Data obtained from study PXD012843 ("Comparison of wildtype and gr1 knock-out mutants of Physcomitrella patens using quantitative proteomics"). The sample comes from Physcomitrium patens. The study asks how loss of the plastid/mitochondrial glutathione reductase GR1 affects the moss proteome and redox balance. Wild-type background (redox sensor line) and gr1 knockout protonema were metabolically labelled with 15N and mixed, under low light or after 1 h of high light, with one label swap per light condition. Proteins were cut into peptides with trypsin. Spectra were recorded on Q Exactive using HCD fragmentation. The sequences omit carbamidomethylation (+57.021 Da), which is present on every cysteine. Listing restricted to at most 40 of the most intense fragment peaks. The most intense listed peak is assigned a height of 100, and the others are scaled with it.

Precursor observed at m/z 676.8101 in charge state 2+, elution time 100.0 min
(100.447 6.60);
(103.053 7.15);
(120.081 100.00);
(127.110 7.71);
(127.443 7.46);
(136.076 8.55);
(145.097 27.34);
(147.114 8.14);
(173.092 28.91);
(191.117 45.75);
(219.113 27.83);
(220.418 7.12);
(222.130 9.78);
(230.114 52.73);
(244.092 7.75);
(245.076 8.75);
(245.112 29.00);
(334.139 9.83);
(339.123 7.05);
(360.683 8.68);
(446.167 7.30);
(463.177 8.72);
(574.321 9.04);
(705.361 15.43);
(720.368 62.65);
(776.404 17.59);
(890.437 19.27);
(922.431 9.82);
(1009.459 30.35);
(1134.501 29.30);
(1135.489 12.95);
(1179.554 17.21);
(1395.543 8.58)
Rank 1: FADENAMNEAIK, 0.99
Modified residues: none; Calculated mass: 1351.6078 Da; Error: -1.6 ppm; Intensity explained: 46%; Backbone bonds with an ion: 7 of 11; Protein match: RRM domain-containing protein (LOC112284810, A0A2K1KA61); Taxon: Physcomitrium patens; Neutral mass: 1351.606 Da; Specificity: one end was not made by the enzyme; Residues the ladder does not order: F1-A2, N8-I11
Peak assignments: 120.081: imm. F, 147.114: y1, 191.117: a2, 219.113: b2, 244.092: EN internal, 245.076: DE internal, 334.139: b3, 463.177: b4, 574.321: y5, 705.361: y6, 776.404: y7, 890.437: y8, 1134.501: y10